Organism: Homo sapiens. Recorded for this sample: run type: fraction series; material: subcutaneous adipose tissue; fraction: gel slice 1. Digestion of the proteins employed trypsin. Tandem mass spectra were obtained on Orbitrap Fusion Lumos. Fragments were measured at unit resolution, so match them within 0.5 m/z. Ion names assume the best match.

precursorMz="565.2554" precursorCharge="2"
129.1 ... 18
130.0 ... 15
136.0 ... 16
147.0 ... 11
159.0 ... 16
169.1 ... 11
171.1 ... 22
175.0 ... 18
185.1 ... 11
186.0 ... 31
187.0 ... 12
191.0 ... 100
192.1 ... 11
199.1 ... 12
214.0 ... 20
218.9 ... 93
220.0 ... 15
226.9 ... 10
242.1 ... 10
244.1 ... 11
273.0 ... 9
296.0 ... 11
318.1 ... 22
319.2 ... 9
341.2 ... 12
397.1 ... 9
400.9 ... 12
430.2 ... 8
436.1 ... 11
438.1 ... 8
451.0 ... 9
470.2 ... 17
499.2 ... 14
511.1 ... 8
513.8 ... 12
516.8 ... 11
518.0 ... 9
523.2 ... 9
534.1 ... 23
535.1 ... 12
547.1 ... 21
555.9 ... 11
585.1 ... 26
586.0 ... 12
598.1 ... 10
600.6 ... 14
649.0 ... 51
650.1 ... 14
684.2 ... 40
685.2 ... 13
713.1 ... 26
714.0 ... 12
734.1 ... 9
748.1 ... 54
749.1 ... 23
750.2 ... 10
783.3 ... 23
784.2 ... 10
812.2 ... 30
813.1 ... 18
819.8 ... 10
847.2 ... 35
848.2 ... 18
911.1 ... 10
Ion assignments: 175.0 is y1; 191.0 is a2; 218.9 is b2; 318.1 is b3; 451.0 is y3; 598.1 is y4; 713.1 is y5; 714.0 is y5 isotope; 812.2 is y6; 813.1 is y6 isotope
Peptide call: AFVVDM(ox)M(ox)ER
Match probability: 0.99
Modifications: oxidation on M6 and oxidation on M7
Precursor error: +1.7 ppm
Bonds covered: 6 of 8
Protein match: von Willebrand factor (VWF, P04275)
Location: 1298-1306
Taxon: Homo sapiens